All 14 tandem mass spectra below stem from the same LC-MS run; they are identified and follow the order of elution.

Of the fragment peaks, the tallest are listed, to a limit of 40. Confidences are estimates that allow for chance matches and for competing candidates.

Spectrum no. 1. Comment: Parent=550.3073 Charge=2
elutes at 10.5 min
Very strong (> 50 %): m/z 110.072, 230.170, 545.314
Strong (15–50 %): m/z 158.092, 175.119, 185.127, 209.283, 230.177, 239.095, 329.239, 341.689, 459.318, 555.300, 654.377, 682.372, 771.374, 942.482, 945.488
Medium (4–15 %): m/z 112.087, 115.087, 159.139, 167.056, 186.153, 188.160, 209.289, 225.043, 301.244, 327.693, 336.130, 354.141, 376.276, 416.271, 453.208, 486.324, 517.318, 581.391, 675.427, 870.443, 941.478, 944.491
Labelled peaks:
* 175.119 = y1
* 555.300 = y5
* 771.374 = y7
* 329.239 = b1
* 416.271 = b2
* 545.314 = b3
* 682.372 = b4
* 341.689 = b4 2+
* 158.092 = y1-NH3
* 301.244 = a1
* 517.318 = a3
* 654.377 = a4
* 336.130 = internal SEH-H2O
* 354.141 = internal SEH
* 453.208 = internal SEHV
* 110.072 = H immonium
* 112.087 = R-NH3 immonium
* 230.170 = intact tag
First choice: (tmt)-VSEHVGSR - fairly confident
Modifications: a TMT 6/10/11-plex tag on the N-terminus; Bonds covered: 5 of 7; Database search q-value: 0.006

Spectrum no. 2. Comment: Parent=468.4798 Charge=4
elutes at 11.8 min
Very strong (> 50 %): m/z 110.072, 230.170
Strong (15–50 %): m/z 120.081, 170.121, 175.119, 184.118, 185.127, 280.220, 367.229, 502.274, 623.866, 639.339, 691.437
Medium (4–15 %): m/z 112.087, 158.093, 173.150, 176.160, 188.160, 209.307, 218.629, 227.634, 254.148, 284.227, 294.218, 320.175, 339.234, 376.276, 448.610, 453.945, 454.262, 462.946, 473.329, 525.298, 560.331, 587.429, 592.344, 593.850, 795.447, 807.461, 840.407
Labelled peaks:
* 175.119 = y1
* 502.274 = y4
* 840.407 = y7
* 367.229 = b1
* 184.118 = b1 2+
* 454.262 = b2
* 227.634 = b2 2+
* 525.298 = b3
* 639.339 = b4
* 320.175 = b4 2+
* 158.093 = y1-NH3
* 218.629 = b2-H2O 2+
* 254.148 = b3-H2O 2+
* 339.234 = a1
* 110.072 = H immonium
* 112.087 = R-NH3 immonium
* 120.081 = F immonium
* 230.170 = intact tag
First choice: (tmt)-HSANMNFSNHNNVR - confident
Modifications: a TMT 6/10/11-plex tag on the N-terminus; Bonds covered: 7 of 13; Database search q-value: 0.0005; Organism: Homo sapiens

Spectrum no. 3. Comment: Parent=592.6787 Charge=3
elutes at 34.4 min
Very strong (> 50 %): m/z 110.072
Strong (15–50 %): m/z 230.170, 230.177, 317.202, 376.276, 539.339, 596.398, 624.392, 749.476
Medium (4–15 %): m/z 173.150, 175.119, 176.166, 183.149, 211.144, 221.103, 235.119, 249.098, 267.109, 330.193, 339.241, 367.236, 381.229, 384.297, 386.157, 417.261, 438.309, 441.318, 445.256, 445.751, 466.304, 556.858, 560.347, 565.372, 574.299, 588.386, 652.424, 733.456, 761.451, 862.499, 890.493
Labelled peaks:
* 376.276 = y1
* 539.339 = y2
* 652.424 = y3
* 749.476 = y4
* 317.202 = b1
* 624.392 = b4
* 761.451 = b5
* 381.229 = b5 2+
* 890.493 = b6
* 445.751 = b6 2+
* 596.398 = a4
* 733.456 = a5
* 862.499 = a6
* 183.149 = internal PL-CO
* 211.144 = internal PL
* 235.119 = internal HP
* 249.098 = internal HE-H2O
* 267.109 = internal HE
* 445.256 = internal PPLH
* 574.299 = internal PPLHE
* 110.072 = H immonium
* 230.170 = intact tag
First choice: (tmt)-SPPLHEHPLYK(tmt) - confident
Modifications: a TMT 6/10/11-plex tag on the N-terminus and a TMT 6/10/11-plex tag on K11; Bonds covered: 8 of 10; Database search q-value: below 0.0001; Organism: Homo sapiens

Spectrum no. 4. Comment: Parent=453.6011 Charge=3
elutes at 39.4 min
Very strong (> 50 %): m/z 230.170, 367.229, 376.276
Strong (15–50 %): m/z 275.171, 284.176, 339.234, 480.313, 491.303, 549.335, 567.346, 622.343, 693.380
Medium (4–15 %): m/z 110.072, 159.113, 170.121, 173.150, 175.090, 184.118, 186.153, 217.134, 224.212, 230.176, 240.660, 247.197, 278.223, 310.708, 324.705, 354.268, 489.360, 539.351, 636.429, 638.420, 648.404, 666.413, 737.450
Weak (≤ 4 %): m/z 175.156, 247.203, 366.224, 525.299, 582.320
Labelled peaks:
* 376.276 = y1
* 491.303 = y2
* 622.343 = y3
* 693.380 = y4
* 367.229 = b1
* 184.118 = b1 2+
* 480.313 = b2
* 240.660 = b2 2+
* 567.346 = b3
* 284.176 = b3 2+
* 666.413 = b4
* 737.450 = b5
* 549.335 = b3-H2O
* 275.171 = b3-H2O 2+
* 648.404 = b4-H2O
* 324.705 = b4-H2O 2+
* 339.234 = a1
* 539.351 = a3
* 638.420 = a4
* 110.072 = H immonium
* 230.170 = intact tag
First choice: (tmt)-HISVAMDK(tmt) - confident
Modifications: a TMT 6/10/11-plex tag on the N-terminus and a TMT 6/10/11-plex tag on K8; Bonds covered: 7 of 7; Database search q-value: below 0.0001; Organism: Homo sapiens

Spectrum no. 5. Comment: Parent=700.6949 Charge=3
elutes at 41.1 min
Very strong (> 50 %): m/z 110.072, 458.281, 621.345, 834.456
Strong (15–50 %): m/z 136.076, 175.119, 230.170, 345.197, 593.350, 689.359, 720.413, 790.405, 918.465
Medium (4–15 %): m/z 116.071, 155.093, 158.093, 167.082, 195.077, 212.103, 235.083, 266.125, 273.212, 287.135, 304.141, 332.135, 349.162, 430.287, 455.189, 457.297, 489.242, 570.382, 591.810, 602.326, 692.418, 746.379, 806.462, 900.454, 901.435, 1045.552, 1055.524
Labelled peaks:
* 175.119 = y1
* 489.242 = y4
* 602.326 = y5
* 689.359 = y6
* 790.405 = y7
* 918.465 = y8
* 1055.524 = y9
* 345.197 = b1
* 458.281 = b2
* 621.345 = b3
* 720.413 = b4
* 834.456 = b5
* 1045.552 = b7
* 591.810 = b8 2+
* 158.093 = y1-NH3
* 287.135 = y2-NH3
* 900.454 = y8-H2O
* 901.435 = y8-NH3
* 430.287 = a2
* 593.350 = a3
* 692.418 = a4
* 806.462 = a5
* 212.103 = internal NP
* 266.125 = internal HQ
* 349.162 = internal PNH
* 110.072 = H immonium
* 136.076 = Y immonium
* 230.170 = intact tag
First choice: (tmt)-DLYVNPNHQTSLGQER - confident
Modifications: a TMT 6/10/11-plex tag on the N-terminus; Bonds covered: 12 of 15; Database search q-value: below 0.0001; Organism: Homo sapiens

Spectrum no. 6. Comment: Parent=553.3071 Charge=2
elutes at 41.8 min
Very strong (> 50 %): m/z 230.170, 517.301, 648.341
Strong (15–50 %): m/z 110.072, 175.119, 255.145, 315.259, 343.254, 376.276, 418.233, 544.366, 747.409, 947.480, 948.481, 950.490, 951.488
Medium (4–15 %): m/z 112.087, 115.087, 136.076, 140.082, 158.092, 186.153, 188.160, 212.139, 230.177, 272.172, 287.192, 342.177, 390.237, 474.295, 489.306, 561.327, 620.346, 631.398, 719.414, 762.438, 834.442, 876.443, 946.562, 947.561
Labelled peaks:
* 175.119 = y1
* 272.172 = y2
* 287.192 = b1
* 418.233 = b2
* 517.301 = b3
* 648.341 = b4
* 747.409 = b5
* 834.442 = b6
* 158.092 = y1-NH3
* 255.145 = y2-NH3
* 342.177 = y3-NH3
* 390.237 = a2
* 489.306 = a3
* 620.346 = a4
* 719.414 = a5
* 112.087 = R-NH3 immonium
* 230.170 = intact tag
First choice: (tmt)-GMVMVSPR - confident
Modifications: a TMT 6/10/11-plex tag on the N-terminus; Bonds covered: 7 of 7; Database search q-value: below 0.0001; Organism: Homo sapiens

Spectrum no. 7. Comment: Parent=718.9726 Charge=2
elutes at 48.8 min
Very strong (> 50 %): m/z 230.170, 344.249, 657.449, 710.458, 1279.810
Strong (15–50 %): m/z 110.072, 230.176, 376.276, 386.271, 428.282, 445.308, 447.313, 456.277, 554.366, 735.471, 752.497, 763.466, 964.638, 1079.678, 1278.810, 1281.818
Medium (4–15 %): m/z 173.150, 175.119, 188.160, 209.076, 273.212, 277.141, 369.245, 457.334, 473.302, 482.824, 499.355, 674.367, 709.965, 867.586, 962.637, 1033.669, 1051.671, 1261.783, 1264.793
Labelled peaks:
* 376.276 = y1
* 447.313 = y2
* 657.449 = y4
* 867.586 = y6
* 964.638 = y7
* 482.824 = y7 2+
* 1051.671 = y8
* 386.271 = b1
* 473.302 = b2
* 1033.669 = y8-H2O
* 456.277 = b2-NH3
* 763.466 = b5-NH3
* 445.308 = a2
* 709.965 = p-H2O 2+
* 710.458 = p-NH3 2+
* 230.170 = intact tag
First choice: (tmt)-RSPPIPLAK(tmt) - confident
Modifications: a TMT 6/10/11-plex tag on the N-terminus and a TMT 6/10/11-plex tag on K9; Bonds covered: 6 of 8; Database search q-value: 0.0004; Organism: Homo sapiens

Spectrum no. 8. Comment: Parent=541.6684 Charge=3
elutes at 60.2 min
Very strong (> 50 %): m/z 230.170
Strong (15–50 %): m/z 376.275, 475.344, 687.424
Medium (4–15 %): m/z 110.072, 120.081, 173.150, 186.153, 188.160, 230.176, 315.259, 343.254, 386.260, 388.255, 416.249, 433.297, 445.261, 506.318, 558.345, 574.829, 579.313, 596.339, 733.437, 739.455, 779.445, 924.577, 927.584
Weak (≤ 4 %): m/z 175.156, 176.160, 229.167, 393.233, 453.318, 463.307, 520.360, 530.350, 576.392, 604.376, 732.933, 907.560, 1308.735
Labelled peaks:
* 376.275 = y1
* 475.344 = y2
* 687.424 = y4
* 604.376 = y6 2+
* 416.249 = b1
* 579.313 = b2
* 574.829 = b5 2+
* 388.255 = a1
* 230.170 = intact tag
First choice: (tmt)-WYK(tmt)PDVK(tmt) - confident
Modifications: a TMT 6/10/11-plex tag on the N-terminus, a TMT 6/10/11-plex tag on K3 and a TMT 6/10/11-plex tag on K7; Bonds covered: 5 of 6; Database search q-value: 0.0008; Organism: Homo sapiens

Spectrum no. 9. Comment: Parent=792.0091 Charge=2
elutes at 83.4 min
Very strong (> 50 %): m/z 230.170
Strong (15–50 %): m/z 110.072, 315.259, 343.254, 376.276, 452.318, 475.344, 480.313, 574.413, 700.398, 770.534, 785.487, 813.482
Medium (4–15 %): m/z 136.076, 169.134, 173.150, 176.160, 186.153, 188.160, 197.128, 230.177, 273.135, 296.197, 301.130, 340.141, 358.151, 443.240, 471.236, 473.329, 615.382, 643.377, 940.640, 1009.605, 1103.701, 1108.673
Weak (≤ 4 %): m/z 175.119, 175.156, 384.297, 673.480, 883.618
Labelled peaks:
* 376.276 = y1
* 475.344 = y2
* 574.413 = y3
* 673.480 = y4
* 770.534 = y5
* 883.618 = y6
* 940.640 = y7
* 1103.701 = y8
* 343.254 = b1
* 480.313 = b2
* 643.377 = b3
* 700.398 = b4
* 813.482 = b5
* 1009.605 = b7
* 1108.673 = b8
* 315.259 = a1
* 452.318 = a2
* 615.382 = a3
* 785.487 = a5
* 169.134 = internal PV-CO
* 197.128 = internal PV
* 273.135 = internal HY-CO
* 296.197 = internal PVV
* 301.130 = internal HY
* 358.151 = internal HYG
* 471.236 = internal HYGL
* 110.072 = H immonium
* 136.076 = Y immonium
* 230.170 = intact tag
First choice: (tmt)-LHYGLPVVVK(tmt) - confident
Modifications: a TMT 6/10/11-plex tag on the N-terminus and a TMT 6/10/11-plex tag on K10; Bonds covered: 9 of 9; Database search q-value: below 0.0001; Organism: Homo sapiens

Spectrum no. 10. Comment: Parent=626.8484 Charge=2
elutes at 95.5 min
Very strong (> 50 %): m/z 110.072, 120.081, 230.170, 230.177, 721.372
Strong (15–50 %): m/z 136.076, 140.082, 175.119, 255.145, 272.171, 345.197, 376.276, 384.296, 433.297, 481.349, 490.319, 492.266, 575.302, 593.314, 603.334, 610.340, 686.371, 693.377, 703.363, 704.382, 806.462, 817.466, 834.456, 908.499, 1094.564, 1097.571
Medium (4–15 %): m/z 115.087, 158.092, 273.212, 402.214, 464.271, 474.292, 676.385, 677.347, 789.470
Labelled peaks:
* 175.119 = y1
* 272.171 = y2
* 908.499 = y7
* 345.197 = b1
* 492.266 = b2
* 593.314 = b3
* 721.372 = b4
* 834.456 = b5
* 158.092 = y1-NH3
* 255.145 = y2-NH3
* 402.214 = y3-NH3
* 575.302 = b3-H2O
* 703.363 = b4-H2O
* 464.271 = a2
* 693.377 = a4
* 806.462 = a5
* 120.081 = F immonium
* 230.170 = intact tag
First choice: (tmt)-DFTQLFPR - confident
Modifications: a TMT 6/10/11-plex tag on the N-terminus; Bonds covered: 7 of 7; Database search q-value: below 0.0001; Organism: Homo sapiens

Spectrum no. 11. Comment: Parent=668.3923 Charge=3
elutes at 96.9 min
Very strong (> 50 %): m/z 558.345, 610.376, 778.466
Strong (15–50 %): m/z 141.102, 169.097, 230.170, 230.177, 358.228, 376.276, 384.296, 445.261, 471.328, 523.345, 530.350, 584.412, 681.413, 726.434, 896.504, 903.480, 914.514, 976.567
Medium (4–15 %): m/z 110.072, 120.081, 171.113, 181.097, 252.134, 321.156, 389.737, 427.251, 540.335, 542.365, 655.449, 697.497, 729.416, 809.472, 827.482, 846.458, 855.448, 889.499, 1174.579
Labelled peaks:
* 376.276 = y1
* 523.345 = y2
* 610.376 = y3
* 681.413 = y4
* 778.466 = y5
* 389.737 = y5 2+
* 976.567 = y7
* 358.228 = b1
* 445.261 = b2
* 558.345 = b3
* 726.434 = b5
* 827.482 = b6
* 914.514 = b7
* 427.251 = b2-H2O
* 540.335 = b3-H2O
* 809.472 = b6-H2O
* 896.504 = b7-H2O
* 530.350 = a3
* 141.102 = internal PA-CO
* 169.097 = internal PA
* 120.081 = F immonium
* 230.170 = intact tag
First choice: (tmt)-QSLPATSIPTPASFK(tmt) - confident
Modifications: a TMT 6/10/11-plex tag on the N-terminus and a TMT 6/10/11-plex tag on K15; Bonds covered: 12 of 14; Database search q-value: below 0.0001; Organism: Homo sapiens

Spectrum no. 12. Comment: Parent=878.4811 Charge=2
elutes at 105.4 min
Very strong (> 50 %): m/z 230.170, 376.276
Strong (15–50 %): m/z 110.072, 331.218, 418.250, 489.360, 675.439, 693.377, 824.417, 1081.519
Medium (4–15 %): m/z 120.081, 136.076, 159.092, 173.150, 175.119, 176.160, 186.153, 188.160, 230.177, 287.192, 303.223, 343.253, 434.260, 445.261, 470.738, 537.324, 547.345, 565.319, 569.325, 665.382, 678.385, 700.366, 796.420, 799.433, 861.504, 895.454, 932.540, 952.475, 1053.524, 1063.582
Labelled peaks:
* 376.276 = y1
* 489.360 = y2
* 675.439 = y3
* 861.504 = y5
* 932.540 = y6
* 1063.582 = y7
* 331.218 = b1
* 418.250 = b2
* 565.319 = b3
* 693.377 = b4
* 824.417 = b5
* 895.454 = b6
* 952.475 = b7
* 1081.519 = b8
* 303.223 = a1
* 537.324 = a3
* 665.382 = a4
* 796.420 = a5
* 1053.524 = a8
* 120.081 = F immonium
* 159.092 = W immonium
* 230.170 = intact tag
First choice: (tmt)-TSFQMAGEWLK(tmt) - confident
Modifications: a TMT 6/10/11-plex tag on the N-terminus and a TMT 6/10/11-plex tag on K11; Bonds covered: 10 of 10; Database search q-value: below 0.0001; Organism: Homo sapiens

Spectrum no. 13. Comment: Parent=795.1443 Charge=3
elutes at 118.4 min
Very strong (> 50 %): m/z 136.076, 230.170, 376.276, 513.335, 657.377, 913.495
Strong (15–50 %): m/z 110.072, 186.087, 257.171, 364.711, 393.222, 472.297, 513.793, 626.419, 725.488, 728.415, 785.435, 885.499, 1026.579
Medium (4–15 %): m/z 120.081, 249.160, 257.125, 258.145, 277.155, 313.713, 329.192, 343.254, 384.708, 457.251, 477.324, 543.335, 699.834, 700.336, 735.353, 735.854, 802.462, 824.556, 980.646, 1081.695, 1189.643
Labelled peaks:
* 376.276 = y1
* 513.335 = y2
* 257.171 = y2 2+
* 626.419 = y3
* 313.713 = y3 2+
* 725.488 = y4
* 824.556 = y5
* 980.646 = y7
* 1081.695 = y8
* 343.254 = b1
* 472.297 = b2
* 543.335 = b3
* 657.377 = b4
* 728.415 = b5
* 785.435 = b6
* 913.495 = b7
* 1026.579 = b8
* 1189.643 = b9
* 885.499 = a7
* 186.087 = internal AN
* 249.160 = internal LY-CO
* 257.125 = internal ANA
* 258.145 = internal TGV
* 277.155 = internal LY
* 110.072 = H immonium
* 136.076 = Y immonium
* 230.170 = intact tag
First choice: (tmt)-IEANAGQLYLTGVVVLHK(tmt) - confident
Modifications: a TMT 6/10/11-plex tag on the N-terminus and a TMT 6/10/11-plex tag on K18; Bonds covered: 16 of 17; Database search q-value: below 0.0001; Organism: Homo sapiens

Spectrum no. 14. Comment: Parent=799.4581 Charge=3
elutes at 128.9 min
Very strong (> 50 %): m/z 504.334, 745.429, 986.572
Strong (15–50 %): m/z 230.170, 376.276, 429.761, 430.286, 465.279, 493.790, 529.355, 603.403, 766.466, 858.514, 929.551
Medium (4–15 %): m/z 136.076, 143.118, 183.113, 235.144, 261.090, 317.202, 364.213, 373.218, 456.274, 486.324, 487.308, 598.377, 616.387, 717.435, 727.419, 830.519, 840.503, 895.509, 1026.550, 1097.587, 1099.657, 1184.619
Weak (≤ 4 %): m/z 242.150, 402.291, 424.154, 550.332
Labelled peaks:
* 376.276 = y1
* 504.334 = y2
* 603.403 = y3
* 766.466 = y4
* 895.509 = y5
* 1026.550 = y6
* 1097.587 = y7
* 1184.619 = y8
* 317.202 = b1
* 430.286 = b2
* 529.355 = b3
* 616.387 = b4
* 745.429 = b5
* 858.514 = b6
* 929.551 = b7
* 986.572 = b8
* 1099.657 = b9
* 486.324 = y2-H2O
* 487.308 = y2-NH3
* 598.377 = b4-H2O
* 727.419 = b5-H2O
* 840.503 = b6-H2O
* 402.291 = a2
* 717.435 = a5
* 830.519 = a6
* 242.150 = internal LAG
* 261.090 = internal ME
* 424.154 = internal MEY
* 136.076 = Y immonium
* 230.170 = intact tag
First choice: (tmt)-SIVSELAGLLSAMEYVQK(tmt) - confident
Modifications: a TMT 6/10/11-plex tag on the N-terminus and a TMT 6/10/11-plex tag on K18; Bonds covered: 17 of 17; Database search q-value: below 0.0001; Organism: Homo sapiens

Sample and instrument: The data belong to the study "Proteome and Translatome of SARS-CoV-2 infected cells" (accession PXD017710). The sample originates from Homo sapiens. Sample conditions: run type: fraction series; material: cells; fraction: 7. The digest was prepared with trypsin. Fragmentation by HCD; spectra measured on Q Exactive HF.